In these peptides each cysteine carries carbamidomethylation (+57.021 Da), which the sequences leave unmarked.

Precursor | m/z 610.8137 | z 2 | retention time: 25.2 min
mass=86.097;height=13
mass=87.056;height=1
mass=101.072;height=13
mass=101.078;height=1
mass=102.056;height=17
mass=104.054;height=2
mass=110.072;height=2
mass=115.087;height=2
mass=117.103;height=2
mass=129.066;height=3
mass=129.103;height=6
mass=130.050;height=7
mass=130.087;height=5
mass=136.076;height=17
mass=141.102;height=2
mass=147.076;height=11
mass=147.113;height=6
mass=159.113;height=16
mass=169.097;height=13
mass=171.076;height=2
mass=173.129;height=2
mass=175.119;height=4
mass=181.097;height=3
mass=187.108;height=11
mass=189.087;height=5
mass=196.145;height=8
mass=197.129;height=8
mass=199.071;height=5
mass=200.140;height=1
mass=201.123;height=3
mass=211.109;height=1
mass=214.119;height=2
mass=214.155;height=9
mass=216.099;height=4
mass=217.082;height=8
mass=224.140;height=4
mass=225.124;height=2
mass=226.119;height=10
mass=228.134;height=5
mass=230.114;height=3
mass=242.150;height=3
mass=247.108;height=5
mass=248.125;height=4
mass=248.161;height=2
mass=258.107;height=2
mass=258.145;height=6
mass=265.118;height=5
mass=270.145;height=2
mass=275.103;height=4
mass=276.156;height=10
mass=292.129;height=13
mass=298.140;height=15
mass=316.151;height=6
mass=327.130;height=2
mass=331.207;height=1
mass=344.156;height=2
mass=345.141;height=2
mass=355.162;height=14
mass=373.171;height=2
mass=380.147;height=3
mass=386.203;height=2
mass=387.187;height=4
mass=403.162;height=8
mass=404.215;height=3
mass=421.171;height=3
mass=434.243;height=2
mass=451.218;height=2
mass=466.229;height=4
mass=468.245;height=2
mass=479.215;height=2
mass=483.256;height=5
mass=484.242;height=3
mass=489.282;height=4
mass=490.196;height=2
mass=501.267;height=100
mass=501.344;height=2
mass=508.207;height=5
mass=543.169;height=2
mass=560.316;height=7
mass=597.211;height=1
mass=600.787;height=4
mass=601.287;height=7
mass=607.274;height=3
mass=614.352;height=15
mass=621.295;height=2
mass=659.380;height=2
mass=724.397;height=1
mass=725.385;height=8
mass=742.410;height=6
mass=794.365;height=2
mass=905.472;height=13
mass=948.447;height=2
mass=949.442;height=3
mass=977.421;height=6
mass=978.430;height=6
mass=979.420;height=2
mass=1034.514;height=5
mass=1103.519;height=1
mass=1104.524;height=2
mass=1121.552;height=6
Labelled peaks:
y1 147.11
y2 276.16
y3 404.22
y4 501.27
y5 614.35
y6 742.41
y7 905.47
y8 1034.51
y9 1121.55
b2 187.11
b3 316.15
b4 479.22
b5 607.27
y1-H2O 129.10
y1-NH3 130.09
y2-H2O 258.15
y3-H2O 386.20
y3-NH3 387.19
y4-H2O 483.26
y4-NH3 484.24
y6-H2O 724.40
y6-NH3 725.39
y9-NH3 1104.52
b2-H2O 169.10
b3-H2O 298.14
a2 159.11
a4 451.22
SE-CO internal 189.09
SE-H2O internal 199.07
QI-CO internal 214.16
SE internal 217.08
PQ internal 226.12
QE-CO internal 230.11
QI internal 242.15
QE internal 258.11
YQ internal 292.13
PQE internal 355.16
SEY internal 380.15
EYQ-H2O internal 403.16
EYQ internal 421.17
IPQE internal 468.25
SEYQ internal 508.21
Imm-L/I 86.10
Imm-Q 101.07
Imm-E 102.06
Imm-Y 136.08
Peptide: VSEYQIPQEK
Confidence: almost certain
Lower-ranked matches: nothing close
Modified residues: none
Calculated mass: 1219.6085 Da
Mass error: +3.6 ppm
Cleavages seen: 9 of 9
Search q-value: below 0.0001
Measured neutral mass: 1219.613 Da
Order taken from the database: none

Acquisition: For digestion, trypsin was used. Fragmentation used: HCD.